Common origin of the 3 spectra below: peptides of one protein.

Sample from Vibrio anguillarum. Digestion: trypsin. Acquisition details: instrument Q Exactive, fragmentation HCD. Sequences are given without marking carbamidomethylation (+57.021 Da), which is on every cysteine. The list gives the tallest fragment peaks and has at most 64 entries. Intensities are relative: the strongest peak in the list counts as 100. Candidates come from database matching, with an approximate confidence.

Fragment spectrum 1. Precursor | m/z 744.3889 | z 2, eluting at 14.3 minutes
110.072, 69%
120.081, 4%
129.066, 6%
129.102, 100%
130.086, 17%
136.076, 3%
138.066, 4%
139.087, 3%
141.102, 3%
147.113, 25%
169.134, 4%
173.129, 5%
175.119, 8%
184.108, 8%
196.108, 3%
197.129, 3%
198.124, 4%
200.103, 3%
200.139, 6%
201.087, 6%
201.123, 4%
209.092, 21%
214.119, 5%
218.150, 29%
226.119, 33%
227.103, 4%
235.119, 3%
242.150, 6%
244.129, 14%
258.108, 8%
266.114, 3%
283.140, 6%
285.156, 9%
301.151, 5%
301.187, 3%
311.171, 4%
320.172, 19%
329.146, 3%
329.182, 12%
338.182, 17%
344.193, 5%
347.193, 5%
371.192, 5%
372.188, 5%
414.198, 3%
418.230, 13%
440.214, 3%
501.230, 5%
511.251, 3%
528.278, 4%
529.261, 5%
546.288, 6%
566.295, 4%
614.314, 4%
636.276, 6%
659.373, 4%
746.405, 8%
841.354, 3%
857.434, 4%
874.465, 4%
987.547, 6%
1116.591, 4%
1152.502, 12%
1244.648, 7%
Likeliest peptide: DKGAELQSIQAEAK - almost certain
Peak annotations: y1 at 147.113, y2 at 218.150, y3 at 347.193, y4 at 418.230, y5 at 546.288, y6 at 659.373, y7 at 746.405, y8 at 874.465, y9 at 987.547, y10 at 1116.591, y12 at 1244.648, b2 at 244.129, b3 at 301.151, b4 at 372.188, b5 at 501.230, b6 at 614.314, y1-H2O at 129.102, y1-NH3 at 130.086, y2-H2O at 200.139, y2-NH3 at 201.123, y3-H2O at 329.182, y5-H2O at 528.278, y5-NH3 at 529.261, y8-NH3 at 857.434, b2-H2O at 226.119, b2-NH3 at 227.103, b3-H2O at 283.140, a4 at 344.193, internal GAE at 258.108, internal QAE at 329.146, internal ELQ at 371.192

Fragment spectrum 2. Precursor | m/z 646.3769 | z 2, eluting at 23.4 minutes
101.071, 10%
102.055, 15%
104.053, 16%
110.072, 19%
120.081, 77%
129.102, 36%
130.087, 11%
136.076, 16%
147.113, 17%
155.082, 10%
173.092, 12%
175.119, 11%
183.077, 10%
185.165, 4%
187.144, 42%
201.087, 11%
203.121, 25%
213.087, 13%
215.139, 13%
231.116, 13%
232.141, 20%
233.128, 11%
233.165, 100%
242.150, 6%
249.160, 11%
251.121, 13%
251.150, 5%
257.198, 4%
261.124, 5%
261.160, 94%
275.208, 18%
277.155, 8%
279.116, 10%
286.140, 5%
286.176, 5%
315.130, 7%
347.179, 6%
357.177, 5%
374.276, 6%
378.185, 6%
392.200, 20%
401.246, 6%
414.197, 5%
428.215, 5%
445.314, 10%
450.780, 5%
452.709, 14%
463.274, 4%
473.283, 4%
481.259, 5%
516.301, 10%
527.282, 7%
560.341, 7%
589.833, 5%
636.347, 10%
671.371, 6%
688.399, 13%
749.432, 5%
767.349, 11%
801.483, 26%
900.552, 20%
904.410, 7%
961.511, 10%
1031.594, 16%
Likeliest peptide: LFMVIQDAVKK - almost certain
Peak annotations: y1 at 147.113, y2 at 275.208, y3 at 374.276, y4 at 445.314, y5 at 560.341, y6 at 688.399, y7 at 801.483, y7^2+ at 401.246, y8 at 900.552, y8^2+ at 450.780, y9 at 1031.594, y9^2+ at 516.301, y10^2+ at 589.833, b2 at 261.160, b3 at 392.200, y1-H2O at 129.102, y1-NH3 at 130.087, y2-H2O at 257.198, y6-NH3 at 671.371, a2 at 233.165, internal MV-CO at 203.121, internal MV at 231.116, internal IQ at 242.150, internal FM-CO at 251.121, internal FM at 279.116, internal DAV at 286.140, internal QDA at 315.130, internal IQD at 357.177, internal FMV at 378.185, internal QDAV at 414.197, internal IQDA at 428.215, imm. Q at 101.071, imm. M at 104.053, imm. F at 120.081
Likely interfering peptide: EAEPDIYNAIR (2+), giving y1 at 175.119, b2 at 201.087, y4 at 473.283, y5 at 636.347, y6 at 749.432, y8 at 961.511

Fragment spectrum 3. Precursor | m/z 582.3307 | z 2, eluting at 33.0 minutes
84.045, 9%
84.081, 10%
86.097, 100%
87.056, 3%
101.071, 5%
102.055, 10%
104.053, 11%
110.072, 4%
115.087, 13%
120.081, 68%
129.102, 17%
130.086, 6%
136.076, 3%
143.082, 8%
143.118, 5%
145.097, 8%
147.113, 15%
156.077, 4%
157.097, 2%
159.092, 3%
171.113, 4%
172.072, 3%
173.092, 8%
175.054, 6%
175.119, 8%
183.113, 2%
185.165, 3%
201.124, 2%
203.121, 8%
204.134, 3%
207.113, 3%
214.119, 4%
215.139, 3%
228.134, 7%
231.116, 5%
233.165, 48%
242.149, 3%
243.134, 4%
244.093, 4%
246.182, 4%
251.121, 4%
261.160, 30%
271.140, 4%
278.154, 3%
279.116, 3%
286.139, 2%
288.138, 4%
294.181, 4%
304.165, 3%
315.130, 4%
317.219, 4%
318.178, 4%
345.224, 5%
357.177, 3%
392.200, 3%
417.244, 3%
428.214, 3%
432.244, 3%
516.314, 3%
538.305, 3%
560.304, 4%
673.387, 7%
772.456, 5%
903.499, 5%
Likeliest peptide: LFMVIQDAVK - almost certain
Peak annotations: y1 at 147.113, y2 at 246.182, y3 at 317.219, y4 at 432.244, y5 at 560.304, y6 at 673.387, y7 at 772.456, y8 at 903.499, b2 at 261.160, b3 at 392.200, y1-H2O at 129.102, y1-NH3 at 130.086, a2 at 233.165, internal AV-CO at 143.118, internal AV at 171.113, internal MV-CO at 203.121, internal MV at 231.116, internal IQ at 242.149, internal QD at 244.093, internal FM-CO at 251.121, internal FM at 279.116, internal DAV at 286.139, internal QDA at 315.130, internal IQD at 357.177, internal IQDA at 428.214, imm. Q-NH3 at 84.045, imm. K-NH3 at 84.081, imm. L/I at 86.097, imm. Q at 101.071, imm. M at 104.053, imm. F at 120.081

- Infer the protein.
  Chaperone protein skp (DYL72_03955, A0A191W5R4).

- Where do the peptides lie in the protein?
  DKGAELQSIQAEAK (58-71), LFMVIQDAVK (125-134), LFMVIQDAVKK (125-135).

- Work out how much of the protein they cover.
  25 of its 169 residues (15%).